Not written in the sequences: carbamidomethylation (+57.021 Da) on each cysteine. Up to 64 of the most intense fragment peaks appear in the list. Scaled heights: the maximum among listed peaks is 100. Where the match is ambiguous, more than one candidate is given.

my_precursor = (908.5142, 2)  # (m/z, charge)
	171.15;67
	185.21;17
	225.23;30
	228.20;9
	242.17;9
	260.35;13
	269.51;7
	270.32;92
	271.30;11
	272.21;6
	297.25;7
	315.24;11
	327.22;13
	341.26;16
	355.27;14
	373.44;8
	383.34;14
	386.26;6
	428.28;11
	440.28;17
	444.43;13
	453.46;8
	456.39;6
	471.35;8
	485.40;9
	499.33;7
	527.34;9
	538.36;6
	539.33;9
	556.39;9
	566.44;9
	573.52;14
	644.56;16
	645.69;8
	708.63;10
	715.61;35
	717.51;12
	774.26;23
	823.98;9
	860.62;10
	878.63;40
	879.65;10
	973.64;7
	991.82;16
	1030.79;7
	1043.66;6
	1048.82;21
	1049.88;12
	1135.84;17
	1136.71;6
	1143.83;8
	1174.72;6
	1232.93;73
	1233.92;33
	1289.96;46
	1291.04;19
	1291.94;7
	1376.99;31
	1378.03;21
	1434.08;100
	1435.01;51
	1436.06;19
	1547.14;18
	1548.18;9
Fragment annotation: b2 = 171.15; y2 = 260.35; b3 = 270.32; a4 or y3-H2O = 355.27; y3 = 373.44; b4 = 383.34; b5 = 440.28; y4 = 444.43; a6 = 499.33; b6 = 527.34; a7 or y5-NH3 = 556.39; b7-H2O = 566.44; y5 = 573.52; y6 = 644.56; y15-H2O++ = 708.63; y7 = 715.61; y15++ = 717.51; y16++ = 774.26; y8-H2O = 860.62; y8 = 878.63; y8 M+1 = 879.65; y9-H2O = 973.64; y9 = 991.82; y10-H2O = 1030.79; y10 = 1048.82; y10 M+1 = 1049.88; y11 = 1135.84; y11 M+1 = 1136.71; y12 = 1232.93; y12 M+1 = 1233.92; y13 = 1289.96; y13 M+1 = 1291.04; y14 = 1376.99; y14 M+1 = 1378.03; y15 = 1434.08; y15 M+1 = 1435.01; y16 = 1547.14; y16 M+1 = 1548.18
Top hit: VAVIGSGPSGIYAAEALLK - high, 99%
Mods: none | Elemental formula: C83H138N20O25 | Monoisotopic mass: 1815.0142 Da | Bonds covered: 16 of 18 | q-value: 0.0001 | Order not shown by the fragments: V1-A2, L18-K19

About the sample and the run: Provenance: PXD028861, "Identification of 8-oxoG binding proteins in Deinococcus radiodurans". The sample analysed here came from Deinococcus radiodurans R1 = ATCC 13939 = DSM 20539. The study searches for proteins in Deinococcus radiodurans that preferentially bind RNA carrying the oxidative lesion 8-oxoG. Whole-cell lysates were pulled down with biotinylated RNA oligonucleotides carrying 8-oxoG or unmodified guanine, and the bound proteins were identified by LC-MS/MS and compared between the two baits. Sample details: strain: R1 (ATCC 13939); material: whole-cell lysate; genotype: wild type; treatment: 8-oxoG-modified RNA bait; medium: TGY; time: harvested at OD600 0.8; extract: RNA affinity pull-down eluate. Digestion: trypsin. The technique used to fragment the peptides was HCD. The fragment scans are low resolution (about ±0.5 m/z).